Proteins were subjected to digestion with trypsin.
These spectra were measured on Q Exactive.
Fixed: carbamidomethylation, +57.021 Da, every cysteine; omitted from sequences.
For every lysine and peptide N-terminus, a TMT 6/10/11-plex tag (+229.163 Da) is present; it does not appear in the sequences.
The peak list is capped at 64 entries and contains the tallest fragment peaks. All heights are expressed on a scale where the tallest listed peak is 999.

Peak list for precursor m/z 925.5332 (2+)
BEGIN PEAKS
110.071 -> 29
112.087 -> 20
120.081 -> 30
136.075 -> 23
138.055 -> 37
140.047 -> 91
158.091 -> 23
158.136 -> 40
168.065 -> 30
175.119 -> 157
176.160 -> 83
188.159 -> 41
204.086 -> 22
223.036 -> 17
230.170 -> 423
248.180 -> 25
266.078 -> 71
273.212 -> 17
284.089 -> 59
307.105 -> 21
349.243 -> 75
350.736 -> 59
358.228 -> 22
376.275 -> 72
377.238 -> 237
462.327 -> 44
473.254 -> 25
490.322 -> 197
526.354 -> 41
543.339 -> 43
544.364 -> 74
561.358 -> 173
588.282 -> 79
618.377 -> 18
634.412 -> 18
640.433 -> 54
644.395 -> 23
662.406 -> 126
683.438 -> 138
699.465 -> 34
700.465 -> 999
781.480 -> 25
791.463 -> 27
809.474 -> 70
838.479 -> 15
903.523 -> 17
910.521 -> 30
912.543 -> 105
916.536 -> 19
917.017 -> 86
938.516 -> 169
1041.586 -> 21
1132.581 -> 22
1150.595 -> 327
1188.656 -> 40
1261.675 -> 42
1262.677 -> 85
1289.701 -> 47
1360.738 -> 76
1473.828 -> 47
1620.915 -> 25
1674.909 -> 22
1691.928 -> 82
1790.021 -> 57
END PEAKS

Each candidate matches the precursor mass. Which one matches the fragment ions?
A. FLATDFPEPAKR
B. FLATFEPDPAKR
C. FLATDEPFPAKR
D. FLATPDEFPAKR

Best fit: B
The b and y ions that match come to 12 for A, 16 for B, 12 for C and 12 for D.

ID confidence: 0.99
Peak assignments: 700.465: y4+ | 230.170: tag ion | 1150.595: b8+ | 377.238: b1+ | 490.322: b2+ | 561.358: b3+ | 938.516: b6+ | 175.119: y1+ | 683.438: y4-NH3+ | 662.406: b4+ | 912.543: y6+ | 917.017: parent-NH3++ | 1360.738: y10+ | 349.243: a1+ | 809.474: b5+ | 1289.701: y9+ | 1473.828: y11+ | 462.327: a2+ | 526.354: int. PAK | 1188.656: y8+ | 120.081: imm. F | 910.521: a6+ | 791.463: b5-H2O+ | 781.480: a5+ | 644.395: b4-H2O+ | 158.091: y1-NH3+ | 1132.581: b8-H2O+ | 1041.586: y7+ | 112.087: imm. R-NH3 | 634.412: a4+ | 838.479: b11++